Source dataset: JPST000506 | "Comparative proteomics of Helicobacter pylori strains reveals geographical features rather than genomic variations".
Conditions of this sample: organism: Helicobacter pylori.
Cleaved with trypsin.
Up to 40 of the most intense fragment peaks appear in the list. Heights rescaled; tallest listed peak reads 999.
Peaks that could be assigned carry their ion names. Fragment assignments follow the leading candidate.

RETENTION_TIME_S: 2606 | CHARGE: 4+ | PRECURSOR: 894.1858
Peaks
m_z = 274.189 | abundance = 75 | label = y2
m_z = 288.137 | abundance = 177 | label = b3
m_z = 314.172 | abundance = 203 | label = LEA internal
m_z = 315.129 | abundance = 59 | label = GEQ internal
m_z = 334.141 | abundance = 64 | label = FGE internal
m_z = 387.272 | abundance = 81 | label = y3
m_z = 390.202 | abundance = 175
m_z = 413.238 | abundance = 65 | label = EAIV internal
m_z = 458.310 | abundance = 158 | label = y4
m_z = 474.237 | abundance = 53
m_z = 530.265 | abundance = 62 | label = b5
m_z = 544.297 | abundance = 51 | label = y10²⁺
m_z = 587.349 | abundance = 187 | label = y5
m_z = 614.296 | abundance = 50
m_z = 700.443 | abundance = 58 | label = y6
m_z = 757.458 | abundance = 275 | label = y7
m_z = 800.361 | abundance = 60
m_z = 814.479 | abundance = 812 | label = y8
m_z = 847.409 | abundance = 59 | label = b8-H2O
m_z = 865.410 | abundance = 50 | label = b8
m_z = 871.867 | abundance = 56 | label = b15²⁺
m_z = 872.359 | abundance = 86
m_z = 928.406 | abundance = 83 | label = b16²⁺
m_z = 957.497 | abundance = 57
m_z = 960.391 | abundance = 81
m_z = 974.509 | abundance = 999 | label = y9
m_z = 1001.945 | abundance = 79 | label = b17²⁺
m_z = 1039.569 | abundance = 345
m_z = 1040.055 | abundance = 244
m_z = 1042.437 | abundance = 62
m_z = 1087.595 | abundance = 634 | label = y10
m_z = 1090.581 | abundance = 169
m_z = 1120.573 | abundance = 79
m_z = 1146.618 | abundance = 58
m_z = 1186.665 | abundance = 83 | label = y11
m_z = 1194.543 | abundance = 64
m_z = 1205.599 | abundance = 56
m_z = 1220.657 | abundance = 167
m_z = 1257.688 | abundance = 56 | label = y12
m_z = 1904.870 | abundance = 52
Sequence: MGVLETSFKEEC(+57.02)ESDLFGEQAVLC(+57.02)GGLEAIVR - 90%
Formula: C153H245N39O53S3
Theoretical neutral mass: 3572.6837 Da
Protein: Ketol-acid reductoisomerase (NADP(+)) (ilvC, O25097)
Protein's organism: Helicobacter pylori
Observed mass: 3572.714 Da
Residues the ladder does not order: M1-V3, L4-E5, T6-F8, K9-D15, G18-Q20, V31-R32